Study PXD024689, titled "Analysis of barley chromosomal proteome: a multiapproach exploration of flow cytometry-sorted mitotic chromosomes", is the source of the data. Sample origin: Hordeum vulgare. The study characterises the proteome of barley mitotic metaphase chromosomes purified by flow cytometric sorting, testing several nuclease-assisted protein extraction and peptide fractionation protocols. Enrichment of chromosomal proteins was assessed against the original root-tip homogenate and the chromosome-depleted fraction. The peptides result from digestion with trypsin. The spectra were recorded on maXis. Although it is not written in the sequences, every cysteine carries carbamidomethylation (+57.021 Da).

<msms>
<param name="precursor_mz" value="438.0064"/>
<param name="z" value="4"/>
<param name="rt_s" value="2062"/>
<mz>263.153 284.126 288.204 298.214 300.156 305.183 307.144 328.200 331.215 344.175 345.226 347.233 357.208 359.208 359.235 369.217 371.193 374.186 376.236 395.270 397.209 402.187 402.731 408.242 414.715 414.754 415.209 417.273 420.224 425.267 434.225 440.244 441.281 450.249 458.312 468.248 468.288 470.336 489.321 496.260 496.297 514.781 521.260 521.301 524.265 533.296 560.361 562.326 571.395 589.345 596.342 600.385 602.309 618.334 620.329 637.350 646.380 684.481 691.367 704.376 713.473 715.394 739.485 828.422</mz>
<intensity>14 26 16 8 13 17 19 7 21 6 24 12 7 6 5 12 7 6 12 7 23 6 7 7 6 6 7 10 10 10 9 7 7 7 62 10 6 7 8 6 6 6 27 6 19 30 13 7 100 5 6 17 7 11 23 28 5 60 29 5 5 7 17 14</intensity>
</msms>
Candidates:
#1 LVLPGELAKHAVSEGTK (90%)
Modified residues: none
Calculated mass: 1747.9832 Da
Precursor mass error: +7.6 ppm
Intensity explained: 14%
Cleavages seen: 6 of 16
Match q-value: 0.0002
Residues the ladder does not order: L1-K9, G15-K17
Marked peaks:
* 691.367 = y7
* 521.260 = y5
* 620.329 = y6
* 305.183 = y3
* 828.422 = y8
* 434.225 = y4
* 414.715 = y8++